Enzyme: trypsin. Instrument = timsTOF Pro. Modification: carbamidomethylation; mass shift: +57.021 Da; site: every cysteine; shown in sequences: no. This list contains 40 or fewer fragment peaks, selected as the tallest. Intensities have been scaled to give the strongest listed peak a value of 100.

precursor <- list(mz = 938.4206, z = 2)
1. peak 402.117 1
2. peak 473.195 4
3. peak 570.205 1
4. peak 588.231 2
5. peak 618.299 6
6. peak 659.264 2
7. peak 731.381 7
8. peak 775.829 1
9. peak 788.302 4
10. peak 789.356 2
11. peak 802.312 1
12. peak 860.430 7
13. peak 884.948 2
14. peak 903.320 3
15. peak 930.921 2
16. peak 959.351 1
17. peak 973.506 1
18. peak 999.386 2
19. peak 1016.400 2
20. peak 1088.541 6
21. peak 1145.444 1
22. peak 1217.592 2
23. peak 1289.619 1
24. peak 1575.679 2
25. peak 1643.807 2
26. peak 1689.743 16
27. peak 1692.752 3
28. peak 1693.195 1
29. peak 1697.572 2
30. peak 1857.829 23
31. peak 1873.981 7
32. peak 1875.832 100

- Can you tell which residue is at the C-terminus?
  K, lysine.

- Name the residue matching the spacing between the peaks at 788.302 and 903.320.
  The match is aspartate (D): gap 115.018, residue mass 115.027.

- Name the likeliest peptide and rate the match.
  SVNGDDAEDLELNEEVK
Certainty: confident, 99%

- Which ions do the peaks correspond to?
  473.195 = b5; 570.205 = b6-H2O; 588.231 = b6; 618.299 = y5; 659.264 = b7; 731.381 = y6; 788.302 = b8; 860.430 = y7; 903.320 = b9; 973.506 = y8; 999.386 = b10-NH3; 1016.400 = b10; 1088.541 = y9; 1145.444 = b11; 1217.592 = y10; 1575.679 = y14; 1689.743 = y15; 1875.832 = parent

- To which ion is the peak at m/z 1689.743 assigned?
  Identity of m/z 1689.743: y15 - the last 15 residues (NGDDAEDLELNEEVK), charge 1+.

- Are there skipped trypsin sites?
  Zero missed sites.

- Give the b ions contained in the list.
  b5, b6, b7, b8, b9, b10 and b11.

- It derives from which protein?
  ABC transporter domain-containing protein (PDIGIT_LOCUS7084, A0A9W4UFN9), residues 42 to 58.